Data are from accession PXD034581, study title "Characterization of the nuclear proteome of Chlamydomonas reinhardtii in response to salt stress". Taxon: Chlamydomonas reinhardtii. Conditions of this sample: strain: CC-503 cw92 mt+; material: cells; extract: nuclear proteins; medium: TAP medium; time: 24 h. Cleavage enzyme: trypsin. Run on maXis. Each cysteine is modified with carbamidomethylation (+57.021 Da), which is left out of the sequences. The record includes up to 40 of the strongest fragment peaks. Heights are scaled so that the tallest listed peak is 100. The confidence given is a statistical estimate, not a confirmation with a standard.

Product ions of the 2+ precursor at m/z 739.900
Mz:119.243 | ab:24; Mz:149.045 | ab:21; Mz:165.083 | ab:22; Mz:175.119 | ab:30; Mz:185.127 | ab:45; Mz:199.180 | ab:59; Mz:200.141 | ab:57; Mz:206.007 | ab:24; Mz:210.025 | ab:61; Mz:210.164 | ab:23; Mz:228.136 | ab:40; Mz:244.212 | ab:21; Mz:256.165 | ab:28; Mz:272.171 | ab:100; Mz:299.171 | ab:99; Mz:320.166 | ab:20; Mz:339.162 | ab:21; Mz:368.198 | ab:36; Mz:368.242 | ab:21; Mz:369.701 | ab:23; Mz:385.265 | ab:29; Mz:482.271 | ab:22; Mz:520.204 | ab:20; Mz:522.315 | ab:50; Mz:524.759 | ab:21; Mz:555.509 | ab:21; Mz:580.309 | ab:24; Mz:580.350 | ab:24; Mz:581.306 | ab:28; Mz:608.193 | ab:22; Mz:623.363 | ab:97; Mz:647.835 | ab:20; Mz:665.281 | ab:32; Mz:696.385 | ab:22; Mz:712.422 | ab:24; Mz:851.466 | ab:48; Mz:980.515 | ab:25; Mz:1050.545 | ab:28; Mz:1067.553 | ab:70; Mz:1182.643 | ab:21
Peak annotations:
- y1 +R, 175.12
- y2 +P, 272.17
- y4 +HL, 522.32
- y5 +T, 623.36
- y6^2 +D, 369.70
- y7 +L, 851.47
- y8 +E, 980.52
- y9 +S, 1067.55
- y11^2 +NL, 647.84
- b2 +AL, 185.13
- b3 +N, 299.17
- internal LN-CO, 200.14
- internal LN, 228.14
Possible peptides: {"ALNLSELDTHLPR": 0.99}
Elemental formula: C64H107N19O21; Calculated mass: 1477.7889 Da; Explained intensity: 50%; Bonds covered: 10 of 12; From protein: UTP23 sensor motif region domain-containing protein (CHLRE_11g480800v5, A0A2K3D8Q4); Protein's organism: Chlamydomonas reinhardtii; Residues whose order the peaks leave open: A1-L2, H10-L11